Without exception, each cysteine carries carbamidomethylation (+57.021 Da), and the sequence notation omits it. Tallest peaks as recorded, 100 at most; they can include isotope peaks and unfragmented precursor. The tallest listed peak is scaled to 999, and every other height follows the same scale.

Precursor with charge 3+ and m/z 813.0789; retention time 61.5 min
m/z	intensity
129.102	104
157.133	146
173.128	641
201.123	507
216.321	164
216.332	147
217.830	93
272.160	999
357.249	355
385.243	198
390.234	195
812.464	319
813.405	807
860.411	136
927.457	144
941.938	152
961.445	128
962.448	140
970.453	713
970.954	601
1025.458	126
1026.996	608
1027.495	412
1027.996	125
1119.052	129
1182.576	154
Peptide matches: {"TVAIIGYGSQGHAHAQNLNDSGVK": 0.90}
Mods: none
Formula: C104H165N33O35
Intensity explained: 75%
Observed mass: 2436.215 Da
Peaks accounted for: 129.102 [y1-H2O], 173.128 [a2], 201.123 [b2], 272.160 [b3], 357.249 [a4], 385.243 [b4], 390.234 [y4], 860.411 [y17^2+], 941.938 [y18^2+], 961.445 [y19-H2O^2+], 970.453 [y19^2+], 970.954 [y19^2+ M+1], 1026.996 [y20^2+], 1027.495 [y20^2+ M+1], 1027.996 [y20^2+ M+2], 1119.052 [y22^2+], 1182.576 [y11]

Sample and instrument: The digest was prepared with trypsin. Which instrument? Q Exactive HF.